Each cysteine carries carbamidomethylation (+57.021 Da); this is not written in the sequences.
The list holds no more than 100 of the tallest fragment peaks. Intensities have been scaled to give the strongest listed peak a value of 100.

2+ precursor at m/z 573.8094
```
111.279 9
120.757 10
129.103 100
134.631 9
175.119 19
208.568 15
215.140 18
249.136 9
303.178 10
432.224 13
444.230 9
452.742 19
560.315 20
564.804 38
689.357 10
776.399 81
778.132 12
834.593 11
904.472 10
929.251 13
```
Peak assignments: 175.119 = y_1 | 303.178 = y_2 | 432.224 = y_3 | 560.315 = y_4 | 689.357 = y_5 | 776.399 = y_6 | 904.472 = y_7 | 452.742 = y_7++ | 444.230 = y_7-NH3++ | 215.140 = a_2 | 564.804 = prec-H2O++
First choice: ELKSEKEQR
Estimated probability: 0.99
Could also be: none
Modifications: none
Molecular formula: C47H83N15O18
Calculated monoisotopic mass: 1145.6041 Da
Error: +0.2 ppm
Intensity explained: 57%
Bonds covered: 7 of 8
Observed mass: 1145.604 Da

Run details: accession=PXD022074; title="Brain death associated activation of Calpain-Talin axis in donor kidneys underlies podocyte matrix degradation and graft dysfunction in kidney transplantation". Organism(s): Homo sapiens. Sample conditions: run type: fraction series; material: kidney cortex biopsy, pooled; fraction: gel slice 09. The peptides come from proteins digested with trypsin. The spectra were recorded on Q Exactive HF.